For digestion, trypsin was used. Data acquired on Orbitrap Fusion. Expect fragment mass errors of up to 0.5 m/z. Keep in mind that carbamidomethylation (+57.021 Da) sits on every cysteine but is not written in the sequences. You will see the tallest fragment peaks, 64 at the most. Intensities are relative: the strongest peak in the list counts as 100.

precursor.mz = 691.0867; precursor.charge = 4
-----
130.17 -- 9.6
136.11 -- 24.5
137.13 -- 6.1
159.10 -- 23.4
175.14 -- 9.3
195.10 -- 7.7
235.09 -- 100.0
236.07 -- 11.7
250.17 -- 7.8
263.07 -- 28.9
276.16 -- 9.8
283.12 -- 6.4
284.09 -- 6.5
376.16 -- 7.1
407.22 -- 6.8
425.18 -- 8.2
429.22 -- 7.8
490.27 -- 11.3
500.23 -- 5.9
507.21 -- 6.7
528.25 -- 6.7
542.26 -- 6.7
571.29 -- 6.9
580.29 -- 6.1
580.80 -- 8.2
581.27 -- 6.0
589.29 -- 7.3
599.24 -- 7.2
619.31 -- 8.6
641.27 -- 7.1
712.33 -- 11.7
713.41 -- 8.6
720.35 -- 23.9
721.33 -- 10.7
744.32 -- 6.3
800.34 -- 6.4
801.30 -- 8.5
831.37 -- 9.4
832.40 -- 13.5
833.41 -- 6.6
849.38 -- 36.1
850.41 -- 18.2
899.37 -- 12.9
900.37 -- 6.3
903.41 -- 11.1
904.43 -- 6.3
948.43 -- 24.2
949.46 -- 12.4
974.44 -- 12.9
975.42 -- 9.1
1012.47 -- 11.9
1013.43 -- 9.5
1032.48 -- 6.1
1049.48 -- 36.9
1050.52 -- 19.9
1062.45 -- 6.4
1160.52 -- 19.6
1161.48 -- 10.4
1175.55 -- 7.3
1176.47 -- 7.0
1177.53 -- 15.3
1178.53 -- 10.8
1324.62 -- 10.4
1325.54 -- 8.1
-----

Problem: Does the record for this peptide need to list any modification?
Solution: None to report.

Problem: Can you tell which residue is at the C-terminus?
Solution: It is lysine (K).

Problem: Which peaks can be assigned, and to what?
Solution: 195.10 -> y3^2+ +NKK, 490.27 -> y4 +T, 619.31 -> y5 +E, 720.35 -> y6 +T, 849.38 -> y7 +E, 425.18 -> y7^2+, 948.43 -> y8 +V, 1049.48 -> y9 +T, 1177.53 -> y10 +Q, 589.29 -> y10^2+, 1324.62 -> y11 +F, 801.30 -> y13^2+ +NY, 263.07 -> b2 +DF, 376.16 -> b3 +L, 832.40 -> b7, 903.41 -> b8 +A, 974.44 -> b9 +A, 1160.52 -> b10 +W, 580.80 -> b10^2+, 831.37 -> y7-H2O, 1032.48 -> y9-NH3, 1012.47 -> b17-H2O^2+, 235.09 -> a2, 641.27 -> a6, 136.11 -> Y immonium, 159.10 -> W immonium, 721.33 -> y6 isotope, 833.41 -> b7 isotope, 850.41 -> y7 isotope, 904.43 -> b8 isotope, 949.46 -> y8 isotope, 975.42 -> b9 isotope, 1050.52 -> y9 isotope, 1161.48 -> b10 isotope, 1178.53 -> y10 isotope, 1325.54 -> y11 isotope

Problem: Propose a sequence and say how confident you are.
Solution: DFLVGHYAAWNYFQTVETETNKK
Confidence: 99%

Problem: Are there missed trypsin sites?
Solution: Missed after K22; count 1.

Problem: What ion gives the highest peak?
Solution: m/z 235.09, ion a2, the first 2 residues (DF), charge 1+, minus CO.

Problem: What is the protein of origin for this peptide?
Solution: Extracellular ligand-binding receptor (Tery_0130, Q11A49), residues 277 to 299.